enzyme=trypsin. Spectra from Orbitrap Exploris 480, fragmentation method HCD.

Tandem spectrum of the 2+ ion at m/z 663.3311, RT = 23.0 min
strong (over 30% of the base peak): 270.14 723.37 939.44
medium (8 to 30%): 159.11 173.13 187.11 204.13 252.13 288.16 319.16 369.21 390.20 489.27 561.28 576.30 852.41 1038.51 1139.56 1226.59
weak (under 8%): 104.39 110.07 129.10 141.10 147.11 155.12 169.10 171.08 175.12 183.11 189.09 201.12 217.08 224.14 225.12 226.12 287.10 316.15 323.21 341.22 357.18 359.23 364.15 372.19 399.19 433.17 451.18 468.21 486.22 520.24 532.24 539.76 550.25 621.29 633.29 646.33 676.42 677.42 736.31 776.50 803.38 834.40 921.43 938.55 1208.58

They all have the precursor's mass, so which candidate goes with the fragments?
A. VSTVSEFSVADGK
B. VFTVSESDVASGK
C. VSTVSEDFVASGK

The answer is VSTVSEFSVADGK, option A. b and y ions that find a matching peak: 14 for A, 4 for B and 10 for C.

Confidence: almost certain, 99%
Peak labels:
129.10  y1-H2O
147.11  y1
159.11  a2
169.10  b2-H2O
171.08  int ST-H2O
173.13  int TV-CO
183.11  int TV-H2O
187.11  b2
189.09  int ST
201.12  int TV
204.13  y2
217.08  int SE
270.14  b3-H2O
288.16  b3
316.15  int VSE
319.16  y3
364.15  int SEF
369.21  b4-H2O
372.19  y4-H2O
390.20  y4
451.18  int SEFS
489.27  y5
561.28  y11-H2O^2
576.30  y6
723.37  y7
834.40  y8-H2O
852.41  y8
921.43  y9-H2O
939.44  y9
1038.51  y10
1139.56  y11
1208.58  y12-H2O
1226.59  y12